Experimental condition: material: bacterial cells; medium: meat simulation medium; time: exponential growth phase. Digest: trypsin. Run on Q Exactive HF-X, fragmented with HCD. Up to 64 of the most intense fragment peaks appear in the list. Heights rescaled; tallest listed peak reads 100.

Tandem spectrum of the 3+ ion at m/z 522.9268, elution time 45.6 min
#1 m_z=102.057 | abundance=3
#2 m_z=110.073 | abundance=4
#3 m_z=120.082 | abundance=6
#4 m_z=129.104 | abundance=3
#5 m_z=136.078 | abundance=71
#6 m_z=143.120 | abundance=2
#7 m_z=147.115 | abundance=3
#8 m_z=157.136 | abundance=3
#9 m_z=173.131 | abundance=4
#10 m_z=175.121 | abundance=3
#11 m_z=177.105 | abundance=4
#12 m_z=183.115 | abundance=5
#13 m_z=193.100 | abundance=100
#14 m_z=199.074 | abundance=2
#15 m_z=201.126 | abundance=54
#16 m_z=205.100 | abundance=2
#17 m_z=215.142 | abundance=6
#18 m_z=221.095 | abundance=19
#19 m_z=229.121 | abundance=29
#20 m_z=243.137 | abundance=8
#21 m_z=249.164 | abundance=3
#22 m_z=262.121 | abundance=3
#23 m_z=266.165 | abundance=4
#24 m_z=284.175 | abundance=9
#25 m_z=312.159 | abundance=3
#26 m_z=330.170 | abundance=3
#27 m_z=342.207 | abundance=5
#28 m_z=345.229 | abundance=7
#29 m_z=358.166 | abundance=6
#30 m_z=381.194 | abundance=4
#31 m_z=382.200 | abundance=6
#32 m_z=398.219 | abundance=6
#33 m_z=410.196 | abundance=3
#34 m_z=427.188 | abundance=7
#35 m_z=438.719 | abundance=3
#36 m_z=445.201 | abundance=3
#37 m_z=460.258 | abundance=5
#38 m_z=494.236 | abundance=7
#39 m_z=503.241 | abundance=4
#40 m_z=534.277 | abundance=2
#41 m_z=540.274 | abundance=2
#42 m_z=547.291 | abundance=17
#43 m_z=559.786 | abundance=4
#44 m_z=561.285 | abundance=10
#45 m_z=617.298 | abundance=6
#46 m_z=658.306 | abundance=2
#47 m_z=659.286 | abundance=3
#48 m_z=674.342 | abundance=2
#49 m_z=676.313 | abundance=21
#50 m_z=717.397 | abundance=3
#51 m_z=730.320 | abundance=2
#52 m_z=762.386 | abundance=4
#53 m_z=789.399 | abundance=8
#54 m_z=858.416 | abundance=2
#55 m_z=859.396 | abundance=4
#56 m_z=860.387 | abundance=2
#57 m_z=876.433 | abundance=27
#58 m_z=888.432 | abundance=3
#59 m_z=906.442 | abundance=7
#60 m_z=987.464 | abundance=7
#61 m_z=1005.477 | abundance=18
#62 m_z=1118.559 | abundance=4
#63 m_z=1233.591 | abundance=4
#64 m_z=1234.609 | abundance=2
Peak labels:
102.057	immonium E
110.073	immonium H
129.104	y1-H2O
136.078	immonium Y
147.115	y1
173.131	int(SI-CO)
183.115	int(SI-H2O)
193.100	a2
201.126	int(SI)
215.142	int(IE-CO)
221.095	b2
229.121	int(ID)
243.137	int(IE)
266.165	y2-H2O
284.175	y2
312.159	int(IES-H2O)
330.170	int(IES)
342.207	int(IDI)
358.166	int(DIE)
381.194	y3-NH3
398.219	y3
438.719	y7^2+
445.201	int(DIES)
494.236	y8-H2O^2+
503.241	y8^2+
559.786	y9^2+
561.285	y4
617.298	y10^2+
658.306	y5-H2O
659.286	y5-NH3
676.313	y5
789.399	y6
858.416	y7-H2O
876.433	y7
987.464	y8-H2O
1005.477	y8
1118.559	y9
1233.591	y10
Possible identities: {"GYIDIESIDYNHK": 0.99}
PTMs: none | Monoisotopic mass: 1565.7362 Da | Bonds covered: 11 of 12 | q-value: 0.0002 | Precursor neutral mass: 1565.759 Da